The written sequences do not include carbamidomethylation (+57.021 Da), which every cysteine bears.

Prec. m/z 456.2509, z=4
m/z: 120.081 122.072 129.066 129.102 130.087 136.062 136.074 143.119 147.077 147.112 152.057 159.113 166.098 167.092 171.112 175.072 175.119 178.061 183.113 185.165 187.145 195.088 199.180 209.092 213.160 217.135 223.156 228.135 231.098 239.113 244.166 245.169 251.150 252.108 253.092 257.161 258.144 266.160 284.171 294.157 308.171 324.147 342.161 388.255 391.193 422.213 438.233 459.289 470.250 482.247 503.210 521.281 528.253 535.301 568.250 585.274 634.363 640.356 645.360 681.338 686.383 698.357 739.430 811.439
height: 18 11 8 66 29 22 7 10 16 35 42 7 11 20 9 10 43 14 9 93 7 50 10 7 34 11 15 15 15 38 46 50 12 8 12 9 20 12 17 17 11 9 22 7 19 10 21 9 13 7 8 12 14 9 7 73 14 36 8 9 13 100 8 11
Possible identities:
#1 VGHLNLVHNNHQALQK [90%]
Modifications: none
Monoisotopic mass: 1820.9758 Da
Precursor mass error: -0.7 ppm
Share of listed intensity explained: 17%
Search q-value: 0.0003
Observed mass: 1820.974 Da
Labelled peaks: 129.102 = a2; 130.087 = y1-NH3; 147.112 = y1; 257.161 = y2-H2O; 258.144 = y2-NH3; 266.160 = a3; 294.157 = b3; 388.255 = y3; 459.289 = y4; 521.281 = b5; 634.363 = b6

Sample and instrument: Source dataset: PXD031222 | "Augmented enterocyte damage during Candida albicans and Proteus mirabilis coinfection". The study's record names Candida albicans and Proteus mirabilis HI4320. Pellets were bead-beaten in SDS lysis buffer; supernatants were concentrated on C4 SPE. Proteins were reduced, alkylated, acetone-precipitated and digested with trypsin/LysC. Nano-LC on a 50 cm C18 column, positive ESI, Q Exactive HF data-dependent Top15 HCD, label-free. Recorded for this sample: strain: HI4320; medium: KBM cell culture medium; treatment: none (unconditioned medium); time: 5 h. Proteolysis was carried out with trypsin. The spectra were recorded on Q Exactive HF.